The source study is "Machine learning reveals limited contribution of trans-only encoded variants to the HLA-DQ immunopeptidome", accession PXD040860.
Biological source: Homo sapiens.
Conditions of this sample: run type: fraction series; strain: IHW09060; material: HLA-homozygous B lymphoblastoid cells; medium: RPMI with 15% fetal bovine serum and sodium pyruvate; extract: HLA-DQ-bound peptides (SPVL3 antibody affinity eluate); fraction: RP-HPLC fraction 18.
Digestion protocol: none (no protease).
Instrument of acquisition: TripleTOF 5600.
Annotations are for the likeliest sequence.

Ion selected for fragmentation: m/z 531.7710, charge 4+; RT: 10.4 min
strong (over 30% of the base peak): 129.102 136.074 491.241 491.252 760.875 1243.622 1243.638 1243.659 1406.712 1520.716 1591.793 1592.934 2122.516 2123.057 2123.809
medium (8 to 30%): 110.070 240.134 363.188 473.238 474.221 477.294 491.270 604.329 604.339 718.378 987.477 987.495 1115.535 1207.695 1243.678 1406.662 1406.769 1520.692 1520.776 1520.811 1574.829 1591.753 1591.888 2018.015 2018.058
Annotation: 363.19 is y3+ +KES | 491.24 is y4+ +Q | 604.33 is y5+ +I | 718.38 is y6+ +N | 1243.62 is b11+ | 1406.71 is b12+ +Y | 1520.72 is b13+ +N | 760.88 is b13++ | 473.24 is y4-H2O+ | 474.22 is y4-NH3+ | 240.13 is b2-NH3+ | 136.07 is imm. Y
Peptide: KQLEDGRTLSDYNIQKES - 0.90
Monoisotopic mass: 2123.0495 Da; Mass error: +2.5 ppm; Bonds covered: 5 of 17; Measured neutral mass: 2123.055 Da